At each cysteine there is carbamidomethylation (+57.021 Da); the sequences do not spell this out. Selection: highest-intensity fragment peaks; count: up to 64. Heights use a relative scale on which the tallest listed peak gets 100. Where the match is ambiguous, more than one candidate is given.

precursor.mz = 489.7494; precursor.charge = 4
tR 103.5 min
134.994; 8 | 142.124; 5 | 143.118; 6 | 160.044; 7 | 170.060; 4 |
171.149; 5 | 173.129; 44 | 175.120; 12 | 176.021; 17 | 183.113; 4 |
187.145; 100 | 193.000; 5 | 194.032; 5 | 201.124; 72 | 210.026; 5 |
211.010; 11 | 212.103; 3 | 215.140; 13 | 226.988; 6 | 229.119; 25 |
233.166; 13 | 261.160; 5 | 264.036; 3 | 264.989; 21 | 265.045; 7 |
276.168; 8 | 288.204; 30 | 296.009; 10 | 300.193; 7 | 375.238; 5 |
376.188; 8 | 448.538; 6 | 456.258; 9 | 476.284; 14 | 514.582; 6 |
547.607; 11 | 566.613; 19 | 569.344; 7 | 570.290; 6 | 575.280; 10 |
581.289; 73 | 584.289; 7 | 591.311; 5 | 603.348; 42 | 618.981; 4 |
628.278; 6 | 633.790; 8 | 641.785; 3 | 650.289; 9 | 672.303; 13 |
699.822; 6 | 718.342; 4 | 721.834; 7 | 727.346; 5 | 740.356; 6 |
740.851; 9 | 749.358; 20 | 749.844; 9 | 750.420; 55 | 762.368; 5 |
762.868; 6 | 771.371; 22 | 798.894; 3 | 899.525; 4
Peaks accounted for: a2+ at 187.15, y15++ at 771.37, y4+ at 476.28, b2+ at 215.14, y13++ at 672.30, y1+ at 175.12, y2+ at 276.17, y14++ at 721.83, internal-TVV at 300.19, y15-H2O++ isotope at 762.87, y3+ at 375.24, y15-H2O++ at 762.37, internal-GGP at 212.10
Candidates:
1. TITVVVPFSAGGPTDTVTR plus a calcium ion in place of two protons (+37.947 Da), site not determined	0.40
Neutral mass: 1954.968 Da

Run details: Digestion of the proteins employed trypsin. Acquisition instrument: Q Exactive.